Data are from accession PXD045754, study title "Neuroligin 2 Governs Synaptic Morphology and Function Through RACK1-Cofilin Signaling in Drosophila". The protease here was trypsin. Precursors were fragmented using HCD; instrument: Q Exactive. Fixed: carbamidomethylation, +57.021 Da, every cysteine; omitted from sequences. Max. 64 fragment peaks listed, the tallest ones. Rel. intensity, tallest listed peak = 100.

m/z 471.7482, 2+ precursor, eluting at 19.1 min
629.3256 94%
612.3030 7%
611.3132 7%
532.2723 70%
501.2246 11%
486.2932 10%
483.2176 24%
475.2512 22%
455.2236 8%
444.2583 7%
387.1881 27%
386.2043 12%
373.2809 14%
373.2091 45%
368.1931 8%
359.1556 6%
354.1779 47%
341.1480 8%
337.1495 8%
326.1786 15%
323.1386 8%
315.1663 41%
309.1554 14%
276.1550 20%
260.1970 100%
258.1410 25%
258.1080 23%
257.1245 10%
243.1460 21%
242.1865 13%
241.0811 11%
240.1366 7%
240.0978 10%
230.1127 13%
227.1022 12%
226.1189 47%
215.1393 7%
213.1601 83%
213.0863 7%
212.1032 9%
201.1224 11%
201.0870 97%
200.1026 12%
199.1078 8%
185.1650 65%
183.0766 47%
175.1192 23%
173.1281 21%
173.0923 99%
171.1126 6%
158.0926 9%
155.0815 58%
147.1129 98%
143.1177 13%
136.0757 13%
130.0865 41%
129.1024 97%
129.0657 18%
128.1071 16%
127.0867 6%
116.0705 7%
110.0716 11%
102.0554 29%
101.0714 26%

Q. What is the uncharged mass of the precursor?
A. 941.482 Da, found by subtracting 1.00728 from the m/z and multiplying the difference by 2.

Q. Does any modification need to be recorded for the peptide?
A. No modification to report.

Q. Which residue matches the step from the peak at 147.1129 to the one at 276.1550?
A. The difference is 129.0421, which corresponds to glutamate (E), residue mass 129.0426.

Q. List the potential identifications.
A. EALPGAQEK (almost certain)

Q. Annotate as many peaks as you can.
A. immonium Q at 101.0714 | a(1) at 102.0554 | int. PG-CO at 127.0867 | int. GA at 129.0657 | y(1)-H2O at 129.1024 | y(1)-NH3 at 130.0865 | y(1) at 147.1129 | int. PG at 155.0815 | a(2) at 173.0923 | b(2)-H2O at 183.0766 | int. AQ at 200.1026 | b(2) at 201.0870 | int. PGA at 226.1189 | int. QE-CO at 230.1127 | int. QE-H2O at 240.0978 | int. GAQ at 257.1245 | int. QE at 258.1080 | y(2) at 276.1550 | y(6)++ at 315.1663 | int. PGAQ at 354.1779 | y(3)-H2O at 386.2043 | y(3)-NH3 at 387.1881 | y(4) at 475.2512 | int. PGAQE at 483.2176 | y(5) at 532.2723 | y(6)-H2O at 611.3132 | y(6)-NH3 at 612.3030 | y(6) at 629.3256

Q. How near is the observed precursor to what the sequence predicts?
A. The computed m/z is 471.7482; the error is therefore 0.0 ppm.

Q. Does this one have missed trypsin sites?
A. It has none.

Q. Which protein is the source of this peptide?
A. Ribosome assembly protein 1 (CG10162, Q9VV61), residues 270 to 278; the same sequence is also encoded elsewhere (other genes: 1).